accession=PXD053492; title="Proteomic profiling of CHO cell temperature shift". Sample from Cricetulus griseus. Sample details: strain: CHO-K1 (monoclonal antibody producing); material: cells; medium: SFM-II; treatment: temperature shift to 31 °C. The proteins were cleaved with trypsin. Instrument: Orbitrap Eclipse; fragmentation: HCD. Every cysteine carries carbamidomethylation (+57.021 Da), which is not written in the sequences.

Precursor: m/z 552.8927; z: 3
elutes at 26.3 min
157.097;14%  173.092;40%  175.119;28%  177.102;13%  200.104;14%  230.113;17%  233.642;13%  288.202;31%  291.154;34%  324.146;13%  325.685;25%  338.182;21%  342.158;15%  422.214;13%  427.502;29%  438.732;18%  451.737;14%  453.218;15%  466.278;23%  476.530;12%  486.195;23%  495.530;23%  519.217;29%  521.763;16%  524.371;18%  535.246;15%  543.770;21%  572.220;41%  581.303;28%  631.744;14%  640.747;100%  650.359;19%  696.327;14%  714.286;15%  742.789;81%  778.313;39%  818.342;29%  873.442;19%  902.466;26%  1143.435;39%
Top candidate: TAGFHGDCDDDKYR, probability 99%
Mods: only the fixed ones | Monoisotopic mass: 1655.6634 Da | Precursor mass error: -4.3 ppm | Intensity explained: 60% | Bond coverage: 11 of 13 | Source protein: Zinc finger protein-like 1 (Zfpl1, A0A9J7FNE3) | Measured neutral mass: 1655.656 Da | Order taken from the database: G6-D7, C8-D9
Fragment matches: y10++ 640.747; y12++ 742.789; y9++ 572.220; b2+ 173.092; y9+ 1143.435; y13++ 778.313; y4++ 291.154; y1+ 175.119; y4+ 581.303; y3+ 466.278; y12+++ 495.530; y7++ 486.195; y2+ 338.182; b3+ 230.113; y11++ 714.286; internal-GFH 342.158; y10-H2O++ 631.744; y5+ 696.327; y3++ 233.642